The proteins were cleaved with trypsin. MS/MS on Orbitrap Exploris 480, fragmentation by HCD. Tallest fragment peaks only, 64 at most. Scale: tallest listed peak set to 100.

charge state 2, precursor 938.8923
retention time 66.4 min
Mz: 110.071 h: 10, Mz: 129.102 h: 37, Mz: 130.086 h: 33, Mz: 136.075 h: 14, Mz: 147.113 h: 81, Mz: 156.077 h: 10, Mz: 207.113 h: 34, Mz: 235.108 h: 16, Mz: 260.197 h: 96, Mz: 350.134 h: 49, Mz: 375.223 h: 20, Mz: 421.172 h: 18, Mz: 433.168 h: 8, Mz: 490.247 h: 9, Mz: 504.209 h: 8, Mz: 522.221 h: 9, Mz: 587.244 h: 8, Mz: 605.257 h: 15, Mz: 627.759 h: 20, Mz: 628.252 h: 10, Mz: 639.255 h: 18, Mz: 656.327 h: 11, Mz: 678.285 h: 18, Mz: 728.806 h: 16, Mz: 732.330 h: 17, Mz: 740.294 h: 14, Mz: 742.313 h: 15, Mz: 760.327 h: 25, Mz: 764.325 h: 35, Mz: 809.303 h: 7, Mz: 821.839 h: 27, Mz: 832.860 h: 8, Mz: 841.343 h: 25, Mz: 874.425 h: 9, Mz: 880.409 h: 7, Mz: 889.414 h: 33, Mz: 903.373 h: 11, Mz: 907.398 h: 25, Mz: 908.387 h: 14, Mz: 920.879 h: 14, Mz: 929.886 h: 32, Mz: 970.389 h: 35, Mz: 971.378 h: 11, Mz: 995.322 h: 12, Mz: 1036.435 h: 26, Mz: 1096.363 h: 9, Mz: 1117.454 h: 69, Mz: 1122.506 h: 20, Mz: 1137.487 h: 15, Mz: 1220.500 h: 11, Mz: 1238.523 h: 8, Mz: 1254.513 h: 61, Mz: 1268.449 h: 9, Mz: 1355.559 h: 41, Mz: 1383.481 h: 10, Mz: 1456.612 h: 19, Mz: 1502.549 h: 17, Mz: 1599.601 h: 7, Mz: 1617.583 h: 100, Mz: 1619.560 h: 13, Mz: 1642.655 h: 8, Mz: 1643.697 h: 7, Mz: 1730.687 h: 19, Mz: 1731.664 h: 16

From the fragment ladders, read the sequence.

The precursor sits at m/z 938.8923 with charge 2+, so the neutral mass is 1875.770 Da.

y series, reading in from the C-terminus, initial value water plus a proton (19.018):
y1 147.113: +128.095 = K
y2 260.197: +113.084 = L/I
y3 375.223: +115.026 = D
y4 490.247: +115.024 = D
y5 639.255: +149.008 = C(+45.99)
y6 740.294: +101.039 = T
y7 841.343: +101.049 = T
y8 970.389: +129.046 = E
y9 1117.454: +147.065 = F
y10 1254.513: +137.059 = H
y11 1355.559: +101.046 = T
y12 1456.612: +101.053 = T
Step from the last y ion to MH+: 420.17 = a gap, left open

The b series goes from the N-terminus, and its starting value is a proton (1.007):
b2 235.108: +234.101 = a gap that fits A + Y, or F + S, or H + P (order open)
b3 350.134: +115.026 = D
b4 421.172: +71.038 = A
b5 522.221: +101.049 = T
b7 760.327: +238.106 = a gap that fits H + T (order open)
b8 907.398: +147.071 = F
b9 1036.435: +129.037 = E
b10 1137.487: +101.052 = T
b11 1238.523: +101.036 = T
b13 1502.549: +264.026 = a gap that fits C(+45.99) + D (order open)
b14 1617.583: +115.034 = D
From the last b ion up to MH+ less water: 241.18 = a gap that fits K + L/I (order open)

Combined: (234.101 Da)DATTHFETTC[Methylthio]DDLK. These steps give only the mass of each gap. Each L may be isoleucine.

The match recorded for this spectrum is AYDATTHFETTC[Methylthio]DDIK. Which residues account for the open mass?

AY accounts for the 234.101 gap (calc. 234.100).
Total: 1875.766 Da calculated, 1875.770 Da from the precursor.

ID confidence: 99%
Ion assignments: {"110.071": "Imm-H", "129.102": "y1-H2O", "130.086": "y1-NH3", "136.075": "Imm-Y", "147.113": "y1", "207.113": "a2", "235.108": "b2", "260.197": "y2", "350.134": "b3", "375.223": "y3", "421.172": "b4", "490.247": "y4", "504.209": "b5-H2O", "522.221": "b5", "605.257": "b6-H2O", "627.759": "y10++", "639.255": "y5", "678.285": "y11++", "728.806": "y12++", "732.330": "a7", "740.294": "y6", "742.313": "b7-H2O", "760.327": "b7", "764.325": "y13++", "809.303": "b14++", "821.839": "y14++", "841.343": "y7", "903.373": "y15++", "907.398": "b8", "929.886": "precursor-H2O++", "970.389": "y8", "1036.435": "b9", "1117.454": "y9", "1137.487": "b10", "1238.523": "b11", "1254.513": "y10", "1355.559": "y11", "1456.612": "y12", "1502.549": "b13", "1617.583": "b14", "1642.655": "y14"}